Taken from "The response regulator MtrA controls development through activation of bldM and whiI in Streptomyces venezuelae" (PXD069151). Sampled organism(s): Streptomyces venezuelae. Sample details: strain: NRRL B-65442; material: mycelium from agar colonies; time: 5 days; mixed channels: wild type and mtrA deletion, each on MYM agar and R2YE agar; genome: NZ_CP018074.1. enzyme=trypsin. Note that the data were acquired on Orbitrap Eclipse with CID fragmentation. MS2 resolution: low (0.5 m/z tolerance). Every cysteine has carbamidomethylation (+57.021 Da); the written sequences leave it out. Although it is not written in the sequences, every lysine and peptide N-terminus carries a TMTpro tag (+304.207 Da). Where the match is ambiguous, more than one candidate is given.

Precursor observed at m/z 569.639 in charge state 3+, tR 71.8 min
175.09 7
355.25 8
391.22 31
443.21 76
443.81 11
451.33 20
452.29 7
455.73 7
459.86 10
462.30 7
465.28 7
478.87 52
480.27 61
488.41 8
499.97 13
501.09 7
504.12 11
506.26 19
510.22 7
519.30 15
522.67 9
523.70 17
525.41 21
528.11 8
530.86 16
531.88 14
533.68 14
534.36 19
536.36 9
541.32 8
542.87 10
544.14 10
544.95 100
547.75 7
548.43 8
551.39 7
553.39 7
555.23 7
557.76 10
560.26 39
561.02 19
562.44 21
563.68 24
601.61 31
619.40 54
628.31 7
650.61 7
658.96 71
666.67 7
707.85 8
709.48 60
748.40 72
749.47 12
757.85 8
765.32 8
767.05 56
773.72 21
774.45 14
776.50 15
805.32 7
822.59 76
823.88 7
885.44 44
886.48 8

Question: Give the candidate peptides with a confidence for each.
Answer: {"ASVFLHELDTDR": 0.99}

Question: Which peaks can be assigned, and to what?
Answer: 175.09 is y1, 391.22 is y3, 443.21 is y7^2, 480.27 is b6^2, 499.97 is y8^2, 506.26 is y4, 534.36 is a3, 544.95 is b7^2, 562.44 is b3, 563.68 is precursor-H2O^3, 601.61 is b8^2, 619.40 is y5, 658.96 is b9^2, 666.67 is y11^2, 709.48 is b4 or b10^2, 748.40 is y6, 749.47 is y6 isotope, 767.05 is b11^2, 822.59 is b5, 885.44 is y7, 886.48 is y7 isotope

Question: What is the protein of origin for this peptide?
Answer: protein-serine/threonine phosphatase (DEJ51_29445, A0A5P2DRF3), residues 420 to 431; it is shared, with other genes numbering 1.

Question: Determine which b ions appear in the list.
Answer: b3, b5, b6, b7, b8, b9 and b11.